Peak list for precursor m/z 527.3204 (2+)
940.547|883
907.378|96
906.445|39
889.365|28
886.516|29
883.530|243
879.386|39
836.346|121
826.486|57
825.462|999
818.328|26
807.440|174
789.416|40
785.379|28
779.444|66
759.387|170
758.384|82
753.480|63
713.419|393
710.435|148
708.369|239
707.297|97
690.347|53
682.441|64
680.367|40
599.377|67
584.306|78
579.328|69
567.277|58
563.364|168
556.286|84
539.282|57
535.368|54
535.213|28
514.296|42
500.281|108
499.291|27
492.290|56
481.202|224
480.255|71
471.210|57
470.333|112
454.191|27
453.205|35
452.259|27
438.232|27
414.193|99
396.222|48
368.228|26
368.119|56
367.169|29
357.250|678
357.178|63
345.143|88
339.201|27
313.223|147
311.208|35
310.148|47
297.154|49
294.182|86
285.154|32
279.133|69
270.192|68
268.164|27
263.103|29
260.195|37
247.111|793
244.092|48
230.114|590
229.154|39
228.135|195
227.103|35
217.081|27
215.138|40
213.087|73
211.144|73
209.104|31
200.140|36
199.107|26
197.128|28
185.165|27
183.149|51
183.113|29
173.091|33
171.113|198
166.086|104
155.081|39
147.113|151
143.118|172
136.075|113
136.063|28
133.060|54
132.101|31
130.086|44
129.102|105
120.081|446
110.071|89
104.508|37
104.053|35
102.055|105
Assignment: IGGINEIPLK
Assignment confidence: secure
Modifications: none
Monoisotopic mass: 1052.6230 Da
Precursor error: +3.1 ppm
Cleavages seen: 9 of 9
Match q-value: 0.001
Protein match: Transcriptional regulator containing PAS, AAA-type ATPase, and DNA-binding Fis domains (SAMN02745218_00150, A0A1M4SKE7)
Assignments:
- 102.055: immonium E
- 129.102: y1-H2O
- 130.086: y1-NH3
- 143.118: a2
- 147.113: y1
- 171.113: b2
- 200.140: a3
- 228.135: b3
- 260.195: y2
- 285.154: internal GIN
- 357.178: internal INE
- 357.250: y3
- 438.232: b5-NH3
- 470.333: y4
- 567.277: b6-NH3
- 584.306: b6
- 599.377: y5
- 680.367: b7-NH3
- 713.419: y6
- 883.530: y8
- 940.547: y9

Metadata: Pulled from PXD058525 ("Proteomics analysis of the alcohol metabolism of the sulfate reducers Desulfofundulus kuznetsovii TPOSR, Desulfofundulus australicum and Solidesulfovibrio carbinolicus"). Sample details: organism: Desulfofundulus kuznetsovii; strain: TPOSR; material: cells; genotype: wild type; treatment: electron donor: butanol; dose: 5 mM; medium: sulfate basal medium with cobalt and vitamin B12; time: mid-exponential phase; setting: 55 °C. The proteins had been digested by trypsin. Measured on Orbitrap Exploris 480 (HCD).